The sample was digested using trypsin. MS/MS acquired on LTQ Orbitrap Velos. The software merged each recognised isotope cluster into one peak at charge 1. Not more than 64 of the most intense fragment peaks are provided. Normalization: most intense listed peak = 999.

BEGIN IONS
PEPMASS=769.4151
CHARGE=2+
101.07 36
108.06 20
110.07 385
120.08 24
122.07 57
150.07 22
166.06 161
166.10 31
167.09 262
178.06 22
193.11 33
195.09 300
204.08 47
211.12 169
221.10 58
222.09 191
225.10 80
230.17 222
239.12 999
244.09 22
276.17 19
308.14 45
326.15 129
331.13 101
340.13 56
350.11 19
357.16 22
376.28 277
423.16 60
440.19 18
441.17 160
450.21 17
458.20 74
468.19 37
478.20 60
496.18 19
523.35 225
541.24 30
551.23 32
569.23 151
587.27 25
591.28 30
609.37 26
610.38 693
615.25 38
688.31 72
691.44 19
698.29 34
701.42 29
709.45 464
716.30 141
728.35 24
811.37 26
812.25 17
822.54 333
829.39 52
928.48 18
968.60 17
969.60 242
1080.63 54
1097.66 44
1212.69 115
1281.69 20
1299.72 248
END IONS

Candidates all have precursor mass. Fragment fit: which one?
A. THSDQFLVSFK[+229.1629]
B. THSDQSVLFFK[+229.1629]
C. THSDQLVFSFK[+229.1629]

The answer is A.

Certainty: confident, 99%
What each peak is: {"239.12": "b2", "610.38": "y3", "709.45": "y4", "110.07": "immonium H", "822.54": "y5", "376.28": "y1", "1299.72": "y9", "969.60": "y6", "523.35": "y2", "230.17": "tag ion", "211.12": "a2", "441.17": "b4", "569.23": "b5", "716.30": "b6", "326.15": "b3", "1212.69": "y8", "331.13": "SDQ internal", "225.10": "HS internal", "688.31": "a6", "423.16": "b4-H2O", "478.20": "SDQF internal", "221.10": "b2-H2O", "340.13": "HSD internal", "1080.63": "y7-NH3", "829.39": "b7", "308.14": "b3-H2O", "1097.66": "y7", "468.19": "HSDQ internal", "101.07": "immonium Q", "698.29": "b6-H2O", "551.23": "b5-H2O", "541.24": "a5", "811.37": "b7-H2O", "120.08": "immonium F", "244.09": "DQ internal", "691.44": "y4-H2O"}